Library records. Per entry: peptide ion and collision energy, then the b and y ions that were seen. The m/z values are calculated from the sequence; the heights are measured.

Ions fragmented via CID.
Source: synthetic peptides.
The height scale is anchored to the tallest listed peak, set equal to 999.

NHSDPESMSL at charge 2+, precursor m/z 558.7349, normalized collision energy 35
219.134 = 220 y2
339.141 = 20 b3
350.174 = 40 y3
384.151 = 20 b7^2+
437.206 = 60 y4
449.672 = 130 b8^2+
454.168 = 60 b4
493.188 = 999 b9^2+
501.713 = 20 y9^2+
663.302 = 50 y6
680.263 = 100 b6
767.295 = 80 b7
898.336 = 440 b8
985.368 = 80 b9

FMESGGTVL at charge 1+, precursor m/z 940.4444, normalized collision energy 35
408.159 = 42 b3
495.191 = 85 b4
533.293 = 85 y6
552.212 = 42 b5
609.234 = 64 b6
662.336 = 149 y7
710.281 = 234 b7
809.350 = 999 b8

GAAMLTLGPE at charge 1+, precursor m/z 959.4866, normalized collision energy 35
302.135 = 34 y3
415.219 = 69 y4
444.228 = 69 b5
516.266 = 241 y5
545.275 = 207 b6
629.350 = 121 y6
658.359 = 740 b7
715.381 = 999 b8
760.391 = 69 y7
812.433 = 258 b9
831.428 = 86 y8
902.465 = 52 y9

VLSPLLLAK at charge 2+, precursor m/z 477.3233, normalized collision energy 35
213.160 = 328 b2
300.192 = 115 b3
371.247 = 98 y7^2+
654.455 = 197 y6
741.487 = 999 y7
854.571 = 16 y8

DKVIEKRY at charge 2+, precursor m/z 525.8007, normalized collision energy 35
244.129 = 110 b2
338.182 = 40 y2
343.198 = 190 b3
357.213 = 10 b6^2+
404.240 = 100 y6^2+
435.264 = 140 b7^2+
456.282 = 70 b4
466.277 = 310 y3
468.287 = 999 y7^2+
585.324 = 110 b5
595.320 = 210 y4
708.404 = 579 y5
713.419 = 10 b6
807.472 = 370 y6

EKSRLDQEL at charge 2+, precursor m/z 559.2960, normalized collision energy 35
258.145 = 110 b2
261.145 = 60 y2
345.177 = 20 b3
365.198 = 60 b6^2+
389.203 = 270 y3
429.227 = 110 b7^2+
430.727 = 20 y7^2+
493.749 = 999 b8^2+
494.775 = 350 y8^2+
501.278 = 80 b4
504.230 = 50 y4
614.362 = 110 b5
617.314 = 30 y5
729.389 = 709 b6
773.415 = 60 y6
857.448 = 270 b7
860.447 = 480 y7
986.490 = 60 b8
988.542 = 10 y8

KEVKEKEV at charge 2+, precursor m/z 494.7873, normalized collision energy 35
243.158 = 10 b4^2+
258.145 = 30 b2
357.213 = 669 b3
375.224 = 230 y3
436.248 = 160 b7^2+
485.308 = 999 b4
504.266 = 90 y4
614.351 = 549 b5
632.361 = 380 y5
742.446 = 20 b6
860.472 = 20 y7
871.488 = 30 b7

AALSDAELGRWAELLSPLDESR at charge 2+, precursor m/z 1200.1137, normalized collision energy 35
391.194 = 130 y3
506.221 = 20 y4
716.357 = 80 y6
786.412 = 30 y13^2+
803.389 = 100 y7
814.923 = 20 y14^2+
871.465 = 290 y15^2+
916.473 = 50 y8
935.987 = 10 y16^2+
971.505 = 999 y17^2+
984.511 = 70 b10
1029.557 = 210 y9
1069.542 = 20 b20^2+
1072.535 = 30 y19^2+
1129.077 = 20 y20^2+
1158.600 = 60 y10
1164.595 = 60 y21^2+
1170.590 = 80 b11
1229.637 = 80 y11
1241.627 = 30 b12
1370.670 = 180 b13
1415.717 = 120 y12
1483.754 = 30 b14
1596.838 = 90 b15
1683.870 = 70 b16

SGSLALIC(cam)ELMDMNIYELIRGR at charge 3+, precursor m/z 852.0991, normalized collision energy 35
388.242 = 20 y3
416.214 = 60 b5
453.761 = 20 y7^2+
501.326 = 30 y4
510.303 = 20 y8^2+
529.298 = 90 b6
567.325 = 50 y9^2+
614.410 = 30 y5
632.845 = 70 y10^2+
642.382 = 90 b7
690.359 = 170 y11^2+
743.452 = 20 y6
755.879 = 220 y12^2+
802.413 = 50 b8
812.421 = 140 y13^2+
876.942 = 160 y14^2+
931.455 = 20 b9
956.958 = 999 y15^2+
1013.500 = 919 y16^2+
1044.539 = 40 b10
1070.042 = 829 y17^2+
1105.560 = 430 y18^2+
1162.102 = 30 y19^2+
1175.580 = 20 b11
1190.589 = 20 b21^2+
1205.618 = 20 y20^2+

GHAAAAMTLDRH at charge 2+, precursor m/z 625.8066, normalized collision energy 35
195.088 = 180 b2
266.125 = 340 b3
305.642 = 10 b7^2+
312.178 = 280 y2
337.162 = 300 b4
356.166 = 20 b8^2+
408.199 = 440 b5
412.708 = 30 b9^2+
422.211 = 30 y7^2+
427.205 = 210 y3
457.729 = 20 y8^2+
470.221 = 120 b10^2+
479.236 = 569 b6
493.248 = 130 y9^2+
528.766 = 519 y10^2+
540.289 = 410 y4
548.272 = 350 b11^2+
597.296 = 999 y11^2+
610.277 = 509 b7
641.337 = 529 y5
711.324 = 120 b8
772.377 = 779 y6
824.408 = 130 b9
843.414 = 799 y7
914.451 = 639 y8
939.435 = 390 b10
985.488 = 739 y9
1056.526 = 779 y10
1095.536 = 599 b11

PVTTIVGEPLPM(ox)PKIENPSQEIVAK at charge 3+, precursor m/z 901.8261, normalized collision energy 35
280.176 = 20 y5^2+
298.176 = 40 b3
399.224 = 40 b4
512.308 = 80 b5
611.376 = 110 b6
614.333 = 10 y11^2+
668.398 = 20 b7
726.906 = 40 y13^2+
738.910 = 10 b14^2+
774.436 = 10 y7
795.452 = 30 b15^2+
797.440 = 120 b8
800.424 = 10 y14^2+
848.951 = 180 y15^2+
859.974 = 30 b16^2+
871.488 = 50 y8
954.019 = 659 y17^2+
985.531 = 30 y9
1007.577 = 30 b10
1018.540 = 140 y18^2+
1047.051 = 909 y19^2+
1073.067 = 20 b20^2+
1096.585 = 999 y20^2+
1104.630 = 10 b11
1114.574 = 30 y10
1137.588 = 20 b21^2+
1153.127 = 130 y21^2+
1194.130 = 20 b22^2+
1203.651 = 130 y22^2+
1227.658 = 20 y11
1243.664 = 10 b23^2+
1251.665 = 20 b12
1254.175 = 310 y23^2+
1279.183 = 10 b24^2+
1303.709 = 20 y24^2+

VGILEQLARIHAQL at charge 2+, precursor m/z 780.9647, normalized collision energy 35
260.160 = 20 y2
331.198 = 20 y3
468.257 = 170 y4
490.798 = 40 b9^2+
512.308 = 20 b5
525.314 = 20 y9^2+
581.341 = 130 y5
589.836 = 40 y10^2+
615.870 = 440 b11^2+
640.366 = 30 b6
646.378 = 90 y11^2+
651.388 = 529 b12^2+
702.920 = 30 y12^2+
715.417 = 999 b13^2+
731.430 = 50 y13^2+
737.442 = 180 y6
753.451 = 80 b7
808.479 = 150 y7
824.488 = 40 b8
921.563 = 100 y8
980.589 = 200 b9
1049.621 = 110 y9
1093.673 = 430 b10
1178.664 = 60 y10
1230.732 = 200 b11
1291.748 = 10 y11
1301.769 = 110 b12